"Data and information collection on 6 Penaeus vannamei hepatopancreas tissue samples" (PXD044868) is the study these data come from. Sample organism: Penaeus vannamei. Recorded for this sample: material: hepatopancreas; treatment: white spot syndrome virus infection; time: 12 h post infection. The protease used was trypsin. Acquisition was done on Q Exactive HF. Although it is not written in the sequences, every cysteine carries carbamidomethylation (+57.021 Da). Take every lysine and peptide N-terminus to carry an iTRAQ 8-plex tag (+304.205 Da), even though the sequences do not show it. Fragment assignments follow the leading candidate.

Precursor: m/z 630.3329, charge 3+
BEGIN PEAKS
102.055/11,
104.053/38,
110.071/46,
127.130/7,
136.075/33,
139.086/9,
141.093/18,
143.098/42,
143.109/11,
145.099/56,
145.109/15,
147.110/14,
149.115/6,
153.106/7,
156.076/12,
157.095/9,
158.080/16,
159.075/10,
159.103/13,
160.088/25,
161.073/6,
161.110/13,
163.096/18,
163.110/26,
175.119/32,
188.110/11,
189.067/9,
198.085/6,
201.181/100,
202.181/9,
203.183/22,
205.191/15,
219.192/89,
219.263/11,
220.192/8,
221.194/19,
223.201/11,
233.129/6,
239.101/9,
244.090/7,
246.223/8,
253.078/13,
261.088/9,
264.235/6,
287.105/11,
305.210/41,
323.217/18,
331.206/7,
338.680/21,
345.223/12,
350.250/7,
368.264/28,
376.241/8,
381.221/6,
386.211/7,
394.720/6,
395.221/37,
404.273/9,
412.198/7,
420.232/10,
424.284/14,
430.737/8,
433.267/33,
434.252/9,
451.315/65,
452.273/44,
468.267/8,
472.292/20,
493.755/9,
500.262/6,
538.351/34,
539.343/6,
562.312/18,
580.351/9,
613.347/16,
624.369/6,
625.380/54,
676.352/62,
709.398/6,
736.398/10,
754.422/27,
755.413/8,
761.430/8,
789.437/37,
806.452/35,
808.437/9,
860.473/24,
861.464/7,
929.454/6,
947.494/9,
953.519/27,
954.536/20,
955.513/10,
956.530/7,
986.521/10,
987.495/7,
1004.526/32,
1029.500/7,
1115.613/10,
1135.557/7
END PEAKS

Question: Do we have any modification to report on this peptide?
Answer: Modifications to report: none.

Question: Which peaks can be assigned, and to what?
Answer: imm. E at 102.055 | imm. M at 104.053 | cleaved tag at 305.210 | b1 at 433.267 | y1 at 451.315 | y2 at 538.351 | b2 at 562.312 | y3 at 625.380 | b3 at 676.352 | y4 at 754.422 | b4 at 789.437 | b5 at 860.473 | b7-H2O at 986.521 | b7-NH3 at 987.495 | b7 at 1004.526 | b8 at 1135.557

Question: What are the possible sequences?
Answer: QENLASGMESSK
Estimated confidence: 0.99

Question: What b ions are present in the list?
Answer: b1, b2, b3, b4, b5, b7 and b8.